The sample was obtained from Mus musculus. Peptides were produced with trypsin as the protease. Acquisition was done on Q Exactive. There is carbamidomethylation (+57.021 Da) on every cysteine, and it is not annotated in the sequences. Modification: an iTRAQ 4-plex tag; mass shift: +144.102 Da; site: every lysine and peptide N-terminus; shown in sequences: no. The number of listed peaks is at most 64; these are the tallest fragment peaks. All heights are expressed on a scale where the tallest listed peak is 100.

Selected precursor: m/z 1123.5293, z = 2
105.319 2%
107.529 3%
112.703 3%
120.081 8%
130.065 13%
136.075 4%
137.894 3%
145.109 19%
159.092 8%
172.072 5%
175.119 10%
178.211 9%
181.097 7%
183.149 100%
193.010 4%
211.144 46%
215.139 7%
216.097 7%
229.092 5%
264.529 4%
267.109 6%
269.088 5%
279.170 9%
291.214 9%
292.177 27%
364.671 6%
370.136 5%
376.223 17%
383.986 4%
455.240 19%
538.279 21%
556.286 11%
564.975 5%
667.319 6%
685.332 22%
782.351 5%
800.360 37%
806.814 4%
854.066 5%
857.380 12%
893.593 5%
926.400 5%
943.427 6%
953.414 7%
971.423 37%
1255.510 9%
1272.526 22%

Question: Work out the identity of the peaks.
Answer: 279.170 [y2]; 376.223 [y3]; 292.177 [b1]; 455.240 [b2]; 556.286 [b3]; 685.332 [b4]; 800.360 [b5]; 857.380 [b6]; 971.423 [b7]; 1272.526 [b9]; 538.279 [b3-H2O]; 667.319 [b4-H2O]; 782.351 [b5-H2O]; 953.414 [b7-H2O]; 1255.510 [b9-NH3]; 943.427 [a7]; 172.072 [internal-GN]; 183.149 [internal-PI-CO]; 211.144 [internal-PI]; 216.097 [internal-NT]; 229.092 [internal-NN]; 120.081 [imm(F)]; 136.075 [imm(Y)]; 159.092 [imm(W)]; 145.109 [tag ion]

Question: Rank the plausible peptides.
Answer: FYTEDGNWDLVGNNTPIF - 99%

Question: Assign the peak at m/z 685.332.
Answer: mz=685.332; ion=b4; description=the first 4 residues (FYTE), charge 1+

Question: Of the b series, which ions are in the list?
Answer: b1, b2, b3, b4, b5, b6, b7 and b9.

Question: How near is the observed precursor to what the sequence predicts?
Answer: The theoretical m/z is 1123.5298, which gives an error of -0.4 ppm.

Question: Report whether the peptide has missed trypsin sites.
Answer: No.